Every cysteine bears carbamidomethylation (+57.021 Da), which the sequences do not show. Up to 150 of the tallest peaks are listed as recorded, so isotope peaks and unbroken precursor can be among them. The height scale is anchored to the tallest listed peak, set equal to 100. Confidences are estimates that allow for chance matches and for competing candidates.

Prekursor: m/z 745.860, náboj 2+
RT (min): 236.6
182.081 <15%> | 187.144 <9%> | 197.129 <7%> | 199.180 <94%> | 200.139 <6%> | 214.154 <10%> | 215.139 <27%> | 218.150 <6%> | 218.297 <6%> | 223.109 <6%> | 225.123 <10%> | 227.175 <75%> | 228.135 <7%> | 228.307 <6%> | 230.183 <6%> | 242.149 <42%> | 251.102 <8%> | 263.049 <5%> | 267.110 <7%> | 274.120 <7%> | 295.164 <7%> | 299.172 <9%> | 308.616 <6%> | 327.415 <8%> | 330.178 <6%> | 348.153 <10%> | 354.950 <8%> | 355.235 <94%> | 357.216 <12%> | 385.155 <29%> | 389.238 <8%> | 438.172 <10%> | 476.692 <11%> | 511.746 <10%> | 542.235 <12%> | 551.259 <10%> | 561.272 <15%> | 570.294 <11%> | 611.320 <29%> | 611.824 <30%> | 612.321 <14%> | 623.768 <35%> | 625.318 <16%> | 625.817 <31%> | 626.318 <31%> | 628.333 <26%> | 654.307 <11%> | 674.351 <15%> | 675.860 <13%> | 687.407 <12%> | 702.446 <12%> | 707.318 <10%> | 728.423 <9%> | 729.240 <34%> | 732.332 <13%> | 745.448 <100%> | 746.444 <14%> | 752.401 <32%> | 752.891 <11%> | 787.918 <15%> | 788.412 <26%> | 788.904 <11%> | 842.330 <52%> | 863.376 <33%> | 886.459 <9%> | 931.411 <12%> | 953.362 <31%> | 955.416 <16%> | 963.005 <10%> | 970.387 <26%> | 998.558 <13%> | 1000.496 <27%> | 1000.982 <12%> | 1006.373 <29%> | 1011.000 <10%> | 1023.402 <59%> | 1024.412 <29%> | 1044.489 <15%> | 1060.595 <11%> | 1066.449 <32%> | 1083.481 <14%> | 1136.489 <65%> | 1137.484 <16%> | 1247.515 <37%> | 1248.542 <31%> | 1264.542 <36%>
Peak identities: [(182.081, "y1"), (199.180, "a2"), (227.175, "b2"), (295.164, "y2"), (355.235, "b3"), (438.172, "GNHE internal"), (561.272, "y4"), (611.320, "b5-NH3"), (612.321, "b5-NH3 isotope"), (623.768, "y10-H2O 2+"), (732.332, "y6"), (863.376, "y7"), (1006.373, "y8-NH3"), (1023.402, "y8"), (1024.412, "y8 isotope"), (1136.489, "y9"), (1137.484, "y9 isotope"), (1247.515, "y10-NH3"), (1264.542, "y10")]
Best hit: ILQLCMGNHELY
Conf.: almost certain, 99%
Explained intensity: 39% | Backbone bonds with an ion: 8 of 11 | From protein: Ezrin (EZR, P15311) | Stretches of unproven order: G7-N8, H9-E10

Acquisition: The sample originates from Homo sapiens. Sample details: material: cell lysate tryptic digest; method: 1D RP UHPLC-MS/MS, 480 min gradient. Fragmentation by HCD.